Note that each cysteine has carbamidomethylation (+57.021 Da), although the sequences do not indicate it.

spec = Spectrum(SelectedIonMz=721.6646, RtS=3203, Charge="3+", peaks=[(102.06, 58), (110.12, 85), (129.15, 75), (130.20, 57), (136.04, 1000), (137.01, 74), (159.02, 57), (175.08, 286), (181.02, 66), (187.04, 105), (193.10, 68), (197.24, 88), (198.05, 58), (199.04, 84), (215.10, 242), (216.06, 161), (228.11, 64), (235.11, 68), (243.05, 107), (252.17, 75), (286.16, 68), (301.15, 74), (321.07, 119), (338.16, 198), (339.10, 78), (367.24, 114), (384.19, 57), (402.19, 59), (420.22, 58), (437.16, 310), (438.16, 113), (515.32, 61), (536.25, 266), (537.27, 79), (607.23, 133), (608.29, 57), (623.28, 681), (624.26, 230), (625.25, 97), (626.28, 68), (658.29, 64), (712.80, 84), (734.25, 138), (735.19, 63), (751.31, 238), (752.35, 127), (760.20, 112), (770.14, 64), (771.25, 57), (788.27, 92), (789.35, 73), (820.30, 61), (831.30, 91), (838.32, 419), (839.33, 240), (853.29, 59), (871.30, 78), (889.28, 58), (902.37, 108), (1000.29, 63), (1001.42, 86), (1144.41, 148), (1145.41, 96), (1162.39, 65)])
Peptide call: ELMNHYTESGYSQSVVYR, probability 99%
PTMs: none
Monoisotopic mass: 2161.9739 Da
Mass error: -0.9 ppm
Backbone bonds with an ion: 10 of 17
Protein: Uncharacterized protein (SPN3US_0025, G5DEB8)
Protein's organism: Salmonella phage
Precursor neutral mass: 2161.972 Da
Order not fixed by the main ion series: E1-L2, M3-Y6, E8-G10, Y11-S12
Labelled peaks: a(1) (102.06), imm. H (110.12), imm. Y (136.04), y(1) (175.08), a(2) (215.10), b(2) (243.05), y(2)-NH3 (321.07), y(2) (338.16), y(3) (437.16), y(3) iso1 (438.16), y(4) (536.25), y(4) iso1 (537.27), b(5)-H2O (607.23), b(5)-H2O iso1 (608.29), y(5) (623.28), y(5) iso1 (624.26), y(6)-NH3 (734.25), y(6)-NH3 iso1 (735.19), y(6) (751.31), y(6) iso1 (752.35), b(6) (788.27), y(7)-H2O (820.30), y(7) or y(14)(2+) (838.32), b(7)-H2O (871.30), b(7) (889.28), b(8)-H2O (1000.29), y(8) (1001.42), b(10)-H2O (1144.41), b(10) (1162.39)

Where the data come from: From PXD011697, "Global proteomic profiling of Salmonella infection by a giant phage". In terms of species, the sample is from Salmonella phage SPN3US. Experimental condition: material: cells; medium: M9CA medium with glucose. Enzyme: trypsin. The data come from Orbitrap Fusion Lumos. Fragments were measured at unit resolution, so match them within 0.5 m/z.